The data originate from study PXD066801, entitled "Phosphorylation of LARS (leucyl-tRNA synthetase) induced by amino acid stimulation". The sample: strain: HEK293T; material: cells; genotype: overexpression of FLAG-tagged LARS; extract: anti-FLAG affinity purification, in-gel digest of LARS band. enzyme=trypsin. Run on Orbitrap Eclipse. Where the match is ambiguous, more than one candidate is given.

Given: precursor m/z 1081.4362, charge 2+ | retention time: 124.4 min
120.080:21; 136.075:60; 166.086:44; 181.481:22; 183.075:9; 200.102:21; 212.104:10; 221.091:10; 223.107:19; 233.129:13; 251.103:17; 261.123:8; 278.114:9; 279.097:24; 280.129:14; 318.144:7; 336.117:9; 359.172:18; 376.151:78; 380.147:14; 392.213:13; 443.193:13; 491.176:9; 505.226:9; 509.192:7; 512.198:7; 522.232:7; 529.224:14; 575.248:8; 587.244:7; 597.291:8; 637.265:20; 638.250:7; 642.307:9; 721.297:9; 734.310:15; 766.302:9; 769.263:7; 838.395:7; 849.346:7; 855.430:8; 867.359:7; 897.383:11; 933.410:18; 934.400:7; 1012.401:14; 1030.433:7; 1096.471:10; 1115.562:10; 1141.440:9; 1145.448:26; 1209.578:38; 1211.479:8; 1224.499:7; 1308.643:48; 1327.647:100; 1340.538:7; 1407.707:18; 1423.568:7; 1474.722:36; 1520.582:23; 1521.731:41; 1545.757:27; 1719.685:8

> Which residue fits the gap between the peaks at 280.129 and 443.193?
Taking the difference yields 163.064, in agreement with tyrosine (Y), residue mass 163.063.

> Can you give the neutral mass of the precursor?
Result 2160.858 Da; calc: (m/z − 1.00728) × 2.

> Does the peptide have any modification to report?
Modifications to report: none.

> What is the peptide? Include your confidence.
* AQPYDPNFYDETYDYGGF: confident

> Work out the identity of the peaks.
166.09	y_1
223.11	y_2
280.13	y_3
443.19	y_4
200.10	b_2
575.25	b_5
933.41	b_8
1096.47	b_9
1340.54	b_11
1719.69	b_14
183.08	b_2-NH3
1423.57	b_12-H2O
278.11	internal-YGG
336.12	internal-DYG
359.17	internal-PNF
376.15	internal-PYD
380.15	internal-TYD
522.23	internal-PNFY
587.24	internal-PYDPN
637.27	internal-PNFYD
734.31	internal-PYDPNF
766.30	internal-PNFYDE
120.08	Imm-F
136.08	Imm-Y

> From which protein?
Heterogeneous nuclear ribonucleoprotein K (HNRNPK, P61978), residues 222 to 239.